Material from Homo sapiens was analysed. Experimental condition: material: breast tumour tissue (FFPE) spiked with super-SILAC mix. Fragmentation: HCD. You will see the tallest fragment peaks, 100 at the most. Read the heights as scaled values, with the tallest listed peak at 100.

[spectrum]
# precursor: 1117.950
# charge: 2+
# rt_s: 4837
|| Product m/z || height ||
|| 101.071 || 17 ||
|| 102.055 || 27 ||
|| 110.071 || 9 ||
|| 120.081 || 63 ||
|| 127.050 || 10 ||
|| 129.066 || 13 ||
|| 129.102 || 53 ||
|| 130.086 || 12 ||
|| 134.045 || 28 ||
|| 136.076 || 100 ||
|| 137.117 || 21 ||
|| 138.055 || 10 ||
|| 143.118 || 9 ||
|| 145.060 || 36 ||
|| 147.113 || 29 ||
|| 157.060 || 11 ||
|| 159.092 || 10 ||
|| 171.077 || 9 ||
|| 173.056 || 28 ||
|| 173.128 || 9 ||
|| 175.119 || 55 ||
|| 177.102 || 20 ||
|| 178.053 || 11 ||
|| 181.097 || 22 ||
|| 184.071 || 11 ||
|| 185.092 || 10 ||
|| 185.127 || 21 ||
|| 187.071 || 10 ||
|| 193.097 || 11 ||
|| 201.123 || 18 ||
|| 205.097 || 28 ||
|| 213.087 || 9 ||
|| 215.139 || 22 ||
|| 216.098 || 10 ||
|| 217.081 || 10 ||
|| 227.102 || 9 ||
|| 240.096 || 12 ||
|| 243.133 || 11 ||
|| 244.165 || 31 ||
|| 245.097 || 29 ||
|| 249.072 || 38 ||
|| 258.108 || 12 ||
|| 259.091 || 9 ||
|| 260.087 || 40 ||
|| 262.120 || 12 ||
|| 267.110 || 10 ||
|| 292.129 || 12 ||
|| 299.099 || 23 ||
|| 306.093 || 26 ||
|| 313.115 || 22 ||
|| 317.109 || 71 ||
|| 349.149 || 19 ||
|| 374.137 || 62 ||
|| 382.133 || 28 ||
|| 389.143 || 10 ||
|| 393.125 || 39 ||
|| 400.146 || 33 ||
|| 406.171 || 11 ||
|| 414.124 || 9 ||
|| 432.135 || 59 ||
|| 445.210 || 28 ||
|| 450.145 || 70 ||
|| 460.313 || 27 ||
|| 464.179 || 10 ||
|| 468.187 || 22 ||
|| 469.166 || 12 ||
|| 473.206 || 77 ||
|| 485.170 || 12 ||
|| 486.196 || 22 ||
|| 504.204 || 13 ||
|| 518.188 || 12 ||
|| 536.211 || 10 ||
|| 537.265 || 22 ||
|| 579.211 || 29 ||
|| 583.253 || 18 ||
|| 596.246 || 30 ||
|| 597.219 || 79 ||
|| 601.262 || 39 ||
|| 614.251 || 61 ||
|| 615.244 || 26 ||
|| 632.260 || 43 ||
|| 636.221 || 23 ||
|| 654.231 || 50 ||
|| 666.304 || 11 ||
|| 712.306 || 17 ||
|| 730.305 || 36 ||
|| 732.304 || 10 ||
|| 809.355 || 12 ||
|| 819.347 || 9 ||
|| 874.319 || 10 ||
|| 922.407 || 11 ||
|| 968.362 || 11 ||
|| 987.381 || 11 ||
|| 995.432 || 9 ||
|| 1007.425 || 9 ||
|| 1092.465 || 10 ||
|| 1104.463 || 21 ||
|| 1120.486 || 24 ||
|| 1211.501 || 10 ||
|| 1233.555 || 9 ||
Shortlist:
1) QGSGSSQPM(ox)EVQEGYGFGSGDD: near certain, 99%
Modifications: oxidation on M9
Calculated mass: 2233.8706 Da
Share of listed intensity explained: 53%
Bonds covered: 11 of 21
Protein's organism: Homo sapiens
Stretches of unproven order: Q1-S6, P8-V11, Q12-E13, G14-Y15
Labelled peaks: 101.071 -> a1, 102.055 -> Imm-E, 120.081 -> Imm-F, 134.045 -> y1, 136.076 -> Imm-Y, 249.072 -> y2, 260.087 -> internal SGD, 262.120 -> internal GFG, 292.129 -> internal FGS, 306.093 -> y3, 313.115 -> b4-NH3, 317.109 -> internal GSGD, 349.149 -> internal GFGS, 374.137 -> internal PM(ox)E, 393.125 -> y4, 400.146 -> b5-NH3, 432.135 -> y5-H2O, 450.145 -> y5, 473.206 -> internal PM(ox)EV, 486.196 -> b6-H2O, 504.204 -> b6, 579.211 -> y6-H2O, 597.219 -> y6, 601.262 -> internal PM(ox)EVQ, 614.251 -> b7-H2O, 632.260 -> b7, 636.221 -> y7-H2O, 654.231 -> y7, 730.305 -> internal PM(ox)EVQE, 874.319 -> y9, 987.381 -> b10-H2O, 1104.463 -> b11